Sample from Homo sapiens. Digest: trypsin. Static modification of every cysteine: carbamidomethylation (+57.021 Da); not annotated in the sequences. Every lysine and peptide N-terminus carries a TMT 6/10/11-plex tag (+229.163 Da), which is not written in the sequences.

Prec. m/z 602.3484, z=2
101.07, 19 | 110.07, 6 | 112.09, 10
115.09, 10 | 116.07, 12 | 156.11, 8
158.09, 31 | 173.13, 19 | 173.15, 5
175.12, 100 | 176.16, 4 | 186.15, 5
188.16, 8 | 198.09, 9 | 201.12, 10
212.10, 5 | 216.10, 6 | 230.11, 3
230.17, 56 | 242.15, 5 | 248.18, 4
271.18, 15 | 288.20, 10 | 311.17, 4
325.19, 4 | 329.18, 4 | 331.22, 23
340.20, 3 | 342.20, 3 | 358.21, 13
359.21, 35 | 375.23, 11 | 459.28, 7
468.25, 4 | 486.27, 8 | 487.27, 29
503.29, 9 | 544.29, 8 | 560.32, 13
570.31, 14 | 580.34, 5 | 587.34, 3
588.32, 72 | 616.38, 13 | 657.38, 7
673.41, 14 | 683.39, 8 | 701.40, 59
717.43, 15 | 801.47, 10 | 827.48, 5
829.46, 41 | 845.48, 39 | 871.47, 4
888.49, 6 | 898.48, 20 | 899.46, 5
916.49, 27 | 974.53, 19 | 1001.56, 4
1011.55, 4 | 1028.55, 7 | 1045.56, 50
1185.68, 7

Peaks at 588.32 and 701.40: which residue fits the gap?
That is a gap of 113.08, so it matches leucine or isoleucine (L/I) (residue mass 113.08).

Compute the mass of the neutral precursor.
1202.682 Da, from (m/z − 1.00728) × 2.

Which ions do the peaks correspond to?
175.12 y1 +R
288.20 y2 +L
375.23 y3 +S
503.29 y4 +Q
616.38 y5 +L
717.43 y6 +T
845.48 y7 +Q
359.21 b1 +E
487.27 b2 +Q
588.32 b3 +T
701.40 b4 +L
829.46 b5 +Q
916.49 b6 +S
158.09 y1-NH3
271.18 y2-NH3
358.21 y3-NH3
486.27 y4-NH3
827.48 y7-H2O
570.31 b3-H2O
683.39 b4-H2O
898.48 b6-H2O
899.46 b6-NH3
331.22 a1
459.28 a2
560.32 a3
673.41 a4
801.47 a5
173.13 SL-CO internal
198.09 QS-H2O internal
201.12 SL internal
212.10 QT-H2O internal
216.10 QS internal
230.11 QT internal
242.15 LQ internal
311.17 LQS-H2O internal
329.18 LQS internal
101.07 immonium Q
112.09 immonium R-NH3
230.17 whole tag

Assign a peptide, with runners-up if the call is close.
EQTLQSLR - very strong